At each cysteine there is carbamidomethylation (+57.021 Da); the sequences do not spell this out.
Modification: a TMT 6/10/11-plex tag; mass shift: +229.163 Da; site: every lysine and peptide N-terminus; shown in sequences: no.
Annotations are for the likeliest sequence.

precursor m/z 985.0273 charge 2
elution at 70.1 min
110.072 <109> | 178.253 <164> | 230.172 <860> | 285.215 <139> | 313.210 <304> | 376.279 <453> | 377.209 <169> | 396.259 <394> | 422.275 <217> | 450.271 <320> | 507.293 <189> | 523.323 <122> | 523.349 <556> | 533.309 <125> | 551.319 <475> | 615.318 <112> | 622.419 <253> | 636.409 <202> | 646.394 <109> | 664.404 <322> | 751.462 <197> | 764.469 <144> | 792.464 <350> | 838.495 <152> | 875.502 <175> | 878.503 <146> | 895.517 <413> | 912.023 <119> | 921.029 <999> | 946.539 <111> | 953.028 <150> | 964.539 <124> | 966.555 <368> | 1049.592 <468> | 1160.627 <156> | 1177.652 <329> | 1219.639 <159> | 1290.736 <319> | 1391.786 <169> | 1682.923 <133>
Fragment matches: 110.072 -> imm. H, 230.172 -> cleaved tag, 376.279 -> y1, 377.209 -> b1, 450.271 -> b2-CH4SO, 523.349 -> y2, 551.319 -> b3-CH4SO, 615.318 -> b3, 622.419 -> y3, 664.404 -> b4-CH4SO, 751.462 -> y4, 792.464 -> b5-CH4SO, 838.495 -> y5, 895.517 -> y6, 953.028 -> parent-CH4SO^2+, 966.555 -> y7, 1049.592 -> y8-CH4SO, 1177.652 -> y9-CH4SO, 1290.736 -> y10-CH4SO, 1391.786 -> y11-CH4SO
Possible peptides:
1. M(ox)HTIQM(ox)AGSEVFK [firm]
PTMs: oxidation on M1 and oxidation on M6; Chemical formula: C80[13C]8H143N19[15N]2O25S2; Precursor mass error: +9.4 ppm; Protein: Beta-ketoacyl-[acyl-carrier-protein] synthase III (fabH, B8FRS6); Location: 211-223; Organism: Desulfitobacterium hafniense; Stretches of unproven order: H2-T3, I4-M6

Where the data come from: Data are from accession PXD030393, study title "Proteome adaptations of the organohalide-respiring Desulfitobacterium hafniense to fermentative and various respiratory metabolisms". Biological source: Desulfitobacterium hafniense DCB-2. The sample was digested using trypsin. Recorded with HCD fragmentation (instrument: Orbitrap Fusion Lumos).